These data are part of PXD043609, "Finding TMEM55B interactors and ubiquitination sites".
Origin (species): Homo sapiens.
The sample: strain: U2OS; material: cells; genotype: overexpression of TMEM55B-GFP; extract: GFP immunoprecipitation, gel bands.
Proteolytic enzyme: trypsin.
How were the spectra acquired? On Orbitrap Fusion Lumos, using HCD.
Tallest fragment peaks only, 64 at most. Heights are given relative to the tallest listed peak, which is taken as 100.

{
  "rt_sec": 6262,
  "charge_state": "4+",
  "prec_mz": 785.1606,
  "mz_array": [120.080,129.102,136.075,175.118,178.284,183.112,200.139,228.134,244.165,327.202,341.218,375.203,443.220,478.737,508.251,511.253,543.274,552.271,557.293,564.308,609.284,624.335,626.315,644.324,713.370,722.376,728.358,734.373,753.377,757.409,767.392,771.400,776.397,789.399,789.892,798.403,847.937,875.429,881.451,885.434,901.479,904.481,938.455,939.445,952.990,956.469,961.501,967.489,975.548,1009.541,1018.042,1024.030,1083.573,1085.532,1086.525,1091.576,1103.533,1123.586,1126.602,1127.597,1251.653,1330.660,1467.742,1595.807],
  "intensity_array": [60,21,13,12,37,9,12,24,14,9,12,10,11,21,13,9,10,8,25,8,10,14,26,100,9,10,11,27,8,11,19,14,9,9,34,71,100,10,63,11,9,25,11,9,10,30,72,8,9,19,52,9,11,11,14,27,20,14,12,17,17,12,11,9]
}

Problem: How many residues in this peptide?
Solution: The peptide has 27 residues.

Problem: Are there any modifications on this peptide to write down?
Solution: No modifications to list.

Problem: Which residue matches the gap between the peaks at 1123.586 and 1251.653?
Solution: The match is glutamine (Q): gap 128.067, residue mass 128.059.

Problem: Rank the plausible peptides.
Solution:
* EVKGDLENAFLNLVQCIQNKPLYFADR, near certain

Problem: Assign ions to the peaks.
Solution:
120.08: imm. F
136.08: imm. Y
175.12: y1
200.14: int. LN-CO
228.13: int. LN
327.20: int. NLV
341.22: int. LNL
375.20: y9^3
443.22: b8^2
478.74: b9^2
508.25: y4
511.25: b5-H2O
552.27: b10^2
624.34: b6-H2O
713.37: b13-H2O^2
722.38: b13^2
734.37: y12^2
753.38: b7-H2O
789.40: y13-H2O^2
789.89: y13-NH3^2
798.40: y13^2
847.94: y14^2
881.45: y7
885.43: b8
904.48: y15^2
938.46: b9-H2O
939.45: b9-NH3
952.99: y16-NH3^2
956.47: b9
961.50: y16^2
1009.54: y8
1018.04: y17^2
1085.53: b10-H2O
1091.58: y18^2
1103.53: b10
1123.59: y9
1251.65: y10
1330.66: b12
1467.74: y12
1595.81: y13

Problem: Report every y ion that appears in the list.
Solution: y1, y4, y7, y8, y9, y10, y12, y13, y14, y15, y16, y17 and y18.

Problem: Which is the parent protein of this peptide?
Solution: Annexin A2 (ANXA2, P07355), residues 247 to 273.

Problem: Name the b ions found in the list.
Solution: b8, b9, b10, b12 and b13.